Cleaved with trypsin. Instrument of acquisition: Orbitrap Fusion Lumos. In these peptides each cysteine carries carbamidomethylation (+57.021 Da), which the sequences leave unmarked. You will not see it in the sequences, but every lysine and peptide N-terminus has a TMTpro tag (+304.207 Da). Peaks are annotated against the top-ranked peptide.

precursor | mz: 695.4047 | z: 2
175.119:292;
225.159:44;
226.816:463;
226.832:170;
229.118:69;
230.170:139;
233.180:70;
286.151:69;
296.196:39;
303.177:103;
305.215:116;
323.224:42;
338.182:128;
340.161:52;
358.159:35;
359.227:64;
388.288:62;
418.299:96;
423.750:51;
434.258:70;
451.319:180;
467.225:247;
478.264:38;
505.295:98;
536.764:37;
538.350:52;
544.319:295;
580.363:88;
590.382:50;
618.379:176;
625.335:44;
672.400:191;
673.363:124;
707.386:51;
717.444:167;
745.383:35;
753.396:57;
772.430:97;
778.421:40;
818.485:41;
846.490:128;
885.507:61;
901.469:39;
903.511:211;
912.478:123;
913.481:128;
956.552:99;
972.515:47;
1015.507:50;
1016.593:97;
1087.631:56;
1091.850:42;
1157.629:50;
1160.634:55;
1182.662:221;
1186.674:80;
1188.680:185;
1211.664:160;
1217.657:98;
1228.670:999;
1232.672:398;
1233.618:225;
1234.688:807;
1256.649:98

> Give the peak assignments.
175.12: y1
303.18: y2
544.32: y5
673.36: y6
772.43: y7
885.51: y8
956.55: y9
434.26: b1
505.30: b2
618.38: b3
717.44: b4
846.49: b5
903.51: b6
1016.59: b7
1087.63: b8
286.15: y2-NH3
590.38: a3
305.22: cleaved tag

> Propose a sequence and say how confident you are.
{"T(+27.99)AIVEGLAQR": "strong"}

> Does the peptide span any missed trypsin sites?
None present.